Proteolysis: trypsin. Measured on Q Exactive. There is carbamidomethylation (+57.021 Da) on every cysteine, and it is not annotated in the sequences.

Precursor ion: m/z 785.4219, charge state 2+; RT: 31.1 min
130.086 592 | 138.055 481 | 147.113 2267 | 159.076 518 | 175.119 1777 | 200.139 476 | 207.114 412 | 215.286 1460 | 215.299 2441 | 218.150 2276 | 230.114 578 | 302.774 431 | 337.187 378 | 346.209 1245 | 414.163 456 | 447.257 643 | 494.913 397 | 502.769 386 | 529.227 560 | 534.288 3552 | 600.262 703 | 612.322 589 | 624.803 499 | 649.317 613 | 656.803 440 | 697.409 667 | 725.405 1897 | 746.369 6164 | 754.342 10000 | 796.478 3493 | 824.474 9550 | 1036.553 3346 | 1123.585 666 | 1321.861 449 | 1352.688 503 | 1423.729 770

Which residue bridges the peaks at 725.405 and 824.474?
The two peaks differ by 99.069; this matches valine (V), residue mass 99.068.

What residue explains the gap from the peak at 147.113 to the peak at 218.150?
The separation is 71.037, consistent with alanine (A) at residue mass 71.037.

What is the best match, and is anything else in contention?
ARAGAANIVPN[Deamidated]STGAAK [almost certain]

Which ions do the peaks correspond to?
130.086	y1-NH3
147.113	y1
159.076	TG internal
200.139	y2-H2O
218.150	y2
230.114	TGA internal
346.209	y4
447.257	y5
529.227	PN[Deamidated]STGA internal
534.288	y6
612.322	b7
649.317	y7
697.409	a8
725.405	b8
746.369	y8
796.478	a9
824.474	b9
1036.553	b11
1123.585	b12
1352.688	b15
1423.729	b16

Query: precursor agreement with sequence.
Against the calculated m/z of 785.4208, the error is +1.4 ppm.

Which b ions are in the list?
b7, b8, b9, b11, b12, b15 and b16.

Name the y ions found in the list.
y1, y2, y4, y5, y6, y7 and y8.